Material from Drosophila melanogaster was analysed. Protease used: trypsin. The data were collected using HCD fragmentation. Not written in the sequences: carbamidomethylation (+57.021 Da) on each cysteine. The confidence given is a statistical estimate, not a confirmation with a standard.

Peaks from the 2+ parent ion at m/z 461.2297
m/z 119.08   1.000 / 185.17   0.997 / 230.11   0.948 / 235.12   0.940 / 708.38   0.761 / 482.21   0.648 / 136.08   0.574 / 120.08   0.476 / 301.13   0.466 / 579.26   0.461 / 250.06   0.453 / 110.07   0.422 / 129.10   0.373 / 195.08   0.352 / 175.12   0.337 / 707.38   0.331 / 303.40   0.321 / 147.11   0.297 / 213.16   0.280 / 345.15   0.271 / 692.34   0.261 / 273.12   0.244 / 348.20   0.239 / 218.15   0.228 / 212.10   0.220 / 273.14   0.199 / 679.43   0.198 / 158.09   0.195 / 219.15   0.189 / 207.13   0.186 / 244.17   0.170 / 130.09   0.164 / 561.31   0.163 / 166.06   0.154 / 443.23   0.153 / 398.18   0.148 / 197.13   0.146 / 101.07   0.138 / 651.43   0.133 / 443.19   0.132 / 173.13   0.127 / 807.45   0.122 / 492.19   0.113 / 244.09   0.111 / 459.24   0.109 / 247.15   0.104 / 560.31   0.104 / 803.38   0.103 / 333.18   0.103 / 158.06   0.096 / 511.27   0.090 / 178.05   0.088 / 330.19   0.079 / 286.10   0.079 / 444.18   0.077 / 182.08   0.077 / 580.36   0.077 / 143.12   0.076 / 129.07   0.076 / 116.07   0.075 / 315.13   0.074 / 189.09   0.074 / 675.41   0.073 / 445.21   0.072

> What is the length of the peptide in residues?
Length: 7 residues.

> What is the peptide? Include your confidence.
{"TQLPHYY": "confident, 98%"}

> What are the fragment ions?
{"immonium Q": 101.07, "immonium H": 110.07, "immonium Y": 136.08, "y1": 182.08, "b2-H2O": 212.10, "b2": 230.11, "y2": 345.15, "int. LPH": 348.20, "int. PHY": 398.18, "y3": 482.21, "int. LPHY": 511.27, "y4": 579.26, "y5": 692.34, "y6-NH3": 803.38}

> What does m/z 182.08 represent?
Peak m/z 182.08 -> y1: the last residue (Y), charge 1+.

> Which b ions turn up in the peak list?
b2.

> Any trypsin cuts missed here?
Zero missed sites.

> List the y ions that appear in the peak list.
y1, y2, y3, y4 and y5.